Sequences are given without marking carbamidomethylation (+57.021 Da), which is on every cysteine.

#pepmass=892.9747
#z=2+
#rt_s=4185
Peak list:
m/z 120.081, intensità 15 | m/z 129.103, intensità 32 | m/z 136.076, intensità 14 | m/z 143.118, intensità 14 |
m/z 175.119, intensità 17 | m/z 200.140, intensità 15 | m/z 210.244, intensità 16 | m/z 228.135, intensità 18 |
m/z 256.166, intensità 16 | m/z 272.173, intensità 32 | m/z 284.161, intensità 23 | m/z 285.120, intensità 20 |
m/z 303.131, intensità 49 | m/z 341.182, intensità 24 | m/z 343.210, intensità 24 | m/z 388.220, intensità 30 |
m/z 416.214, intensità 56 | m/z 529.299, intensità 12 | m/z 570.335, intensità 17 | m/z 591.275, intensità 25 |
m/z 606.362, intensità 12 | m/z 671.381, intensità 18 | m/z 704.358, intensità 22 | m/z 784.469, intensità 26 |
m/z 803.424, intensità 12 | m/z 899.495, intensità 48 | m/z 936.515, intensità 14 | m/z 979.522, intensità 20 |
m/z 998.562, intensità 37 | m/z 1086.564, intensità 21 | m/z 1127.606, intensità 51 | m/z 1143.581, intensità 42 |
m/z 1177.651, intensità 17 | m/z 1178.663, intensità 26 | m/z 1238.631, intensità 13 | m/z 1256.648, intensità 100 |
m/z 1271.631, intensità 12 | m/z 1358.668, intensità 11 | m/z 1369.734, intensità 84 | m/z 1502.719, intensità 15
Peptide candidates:
- STNIIEEVDLTNLAPR (99%)
Precursor mass error: +1.8 ppm
Share of listed intensity explained: 62%
Backbone bonds with an ion: 12 of 15
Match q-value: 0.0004
Order not shown by the fragments: S1-N3, N12-L13
What each peak is: 175.119 -> y1, 200.140 -> NI-CO internal, 228.135 -> NI internal, 272.173 -> y2, 285.120 -> b3-H2O, 303.131 -> b3, 343.210 -> y3, 388.220 -> a4, 416.214 -> b4, 529.299 -> b5, 570.335 -> y5, 671.381 -> y6, 784.469 -> y7, 899.495 -> y8, 998.562 -> y9, 1127.606 -> y10, 1238.631 -> y11-H2O, 1256.648 -> y11, 1369.734 -> y12

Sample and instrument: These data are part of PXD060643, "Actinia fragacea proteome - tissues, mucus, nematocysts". Source species: Actinia fragacea. The sample: extract: SDT buffer protein extract, trypsin digest. Cleavage enzyme: trypsin. Recorded with HCD fragmentation (instrument: Q Exactive HF).